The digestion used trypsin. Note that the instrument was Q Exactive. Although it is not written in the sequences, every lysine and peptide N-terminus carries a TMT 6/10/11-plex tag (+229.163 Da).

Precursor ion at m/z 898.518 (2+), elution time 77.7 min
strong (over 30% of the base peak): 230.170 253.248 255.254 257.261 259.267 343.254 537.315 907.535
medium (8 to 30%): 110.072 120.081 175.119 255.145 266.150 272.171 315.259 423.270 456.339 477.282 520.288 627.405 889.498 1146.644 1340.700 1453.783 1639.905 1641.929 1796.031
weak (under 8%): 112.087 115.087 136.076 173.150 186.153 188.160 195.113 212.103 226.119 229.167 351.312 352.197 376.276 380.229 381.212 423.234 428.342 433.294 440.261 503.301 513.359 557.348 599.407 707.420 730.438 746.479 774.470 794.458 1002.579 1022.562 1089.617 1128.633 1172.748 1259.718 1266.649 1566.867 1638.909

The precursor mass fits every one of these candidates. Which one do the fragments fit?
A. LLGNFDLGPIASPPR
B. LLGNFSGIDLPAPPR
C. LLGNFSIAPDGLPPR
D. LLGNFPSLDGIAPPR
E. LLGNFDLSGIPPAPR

E, i.e. LLGNFDLSGIPPAPR.

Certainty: 0.99
Peak assignments: y1 +R (175.119), y2 +P (272.171), y4 +PA (440.261), y5 +P (537.315), y7 +GI (707.420), y8 +S (794.458), y9 +L (907.535), y10 +D (1022.562), y13 +GNF (1340.700), y14 +L (1453.783), b1 +L (343.254), b2 +L (456.339), b3 +G (513.359), b4 +N (627.405), b5 +F (774.470), b6 +D (889.498), b7 +L (1002.579), b8 +S (1089.617), b9 +G (1146.644), b10 +I (1259.718), y2-NH3 (255.145), y4-NH3 (423.234), y5-NH3 (520.288), y12-NH3 (1266.649), b9-H2O (1128.633), a1 (315.259), a2 (428.342), a4 (599.407), a5 (746.479), parent (1796.031), int PP (195.113), int PPA (266.150), immonium R-NH3 (112.087), immonium F (120.081), whole tag (230.170)